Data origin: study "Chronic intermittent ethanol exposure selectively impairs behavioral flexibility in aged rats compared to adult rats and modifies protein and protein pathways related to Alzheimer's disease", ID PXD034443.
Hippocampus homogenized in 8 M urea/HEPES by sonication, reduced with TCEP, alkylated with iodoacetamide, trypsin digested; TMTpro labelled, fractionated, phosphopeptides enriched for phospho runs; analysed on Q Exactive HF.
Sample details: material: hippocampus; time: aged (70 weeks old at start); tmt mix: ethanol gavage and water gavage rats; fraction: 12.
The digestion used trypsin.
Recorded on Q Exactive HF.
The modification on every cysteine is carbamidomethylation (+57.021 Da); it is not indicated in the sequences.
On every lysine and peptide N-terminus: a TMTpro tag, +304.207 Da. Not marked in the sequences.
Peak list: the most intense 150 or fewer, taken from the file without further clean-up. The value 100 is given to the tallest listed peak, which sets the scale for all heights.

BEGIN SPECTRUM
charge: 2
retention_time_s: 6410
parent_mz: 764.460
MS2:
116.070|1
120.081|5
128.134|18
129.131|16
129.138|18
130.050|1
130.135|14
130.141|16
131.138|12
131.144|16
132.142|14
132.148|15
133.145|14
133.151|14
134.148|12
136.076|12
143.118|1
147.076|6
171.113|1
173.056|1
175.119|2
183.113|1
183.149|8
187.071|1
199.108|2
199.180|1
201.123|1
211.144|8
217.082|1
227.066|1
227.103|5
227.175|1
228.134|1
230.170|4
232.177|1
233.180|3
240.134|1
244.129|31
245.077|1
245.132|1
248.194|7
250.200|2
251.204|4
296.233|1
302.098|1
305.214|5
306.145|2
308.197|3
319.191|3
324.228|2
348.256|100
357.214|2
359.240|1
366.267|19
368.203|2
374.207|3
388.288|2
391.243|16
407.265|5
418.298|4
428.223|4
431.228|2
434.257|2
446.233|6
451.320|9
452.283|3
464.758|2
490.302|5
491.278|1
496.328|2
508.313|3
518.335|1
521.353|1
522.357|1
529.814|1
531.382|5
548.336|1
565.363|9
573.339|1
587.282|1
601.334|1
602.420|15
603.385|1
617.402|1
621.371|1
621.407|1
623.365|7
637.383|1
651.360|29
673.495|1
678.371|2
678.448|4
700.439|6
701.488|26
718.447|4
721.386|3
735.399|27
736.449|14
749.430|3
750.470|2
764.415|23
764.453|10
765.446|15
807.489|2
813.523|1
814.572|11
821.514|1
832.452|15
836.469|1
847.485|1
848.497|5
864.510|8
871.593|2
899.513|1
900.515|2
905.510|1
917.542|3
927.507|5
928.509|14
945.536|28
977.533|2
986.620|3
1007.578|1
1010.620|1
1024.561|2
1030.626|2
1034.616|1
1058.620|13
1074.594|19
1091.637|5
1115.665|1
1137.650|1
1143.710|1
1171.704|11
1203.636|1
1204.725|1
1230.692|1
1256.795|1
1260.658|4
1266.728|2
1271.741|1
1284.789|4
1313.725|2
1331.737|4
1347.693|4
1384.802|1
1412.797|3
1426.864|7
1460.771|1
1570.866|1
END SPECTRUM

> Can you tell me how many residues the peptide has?
Residue count: 11.

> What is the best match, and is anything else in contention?
#1 EGPFPLILLPQ, probability 0.99

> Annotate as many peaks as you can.
120.081: imm F, 128.134: reporter ion, 129.131: reporter ion, 129.138: reporter ion, 130.135: reporter ion, 130.141: reporter ion, 131.138: reporter ion, 131.144: reporter ion, 132.142: reporter ion, 132.148: reporter ion, 133.145: reporter ion, 133.151: reporter ion, 134.148: reporter ion, 147.076: y1, 227.103: y2-17, 244.129: y2, 245.132: y2 13C, 305.214: cleaved tag, 324.228: internal PLI, 357.214: y3, 434.257: b1, 452.283: y4-18, 491.278: b2, 735.399: b4, 764.453: parent^2, 832.452: b5, 917.542: a6, 945.536: b6, 1030.626: a7, 1058.620: b7, 1143.710: a8, 1171.704: b8, 1256.795: a9, 1284.789: b9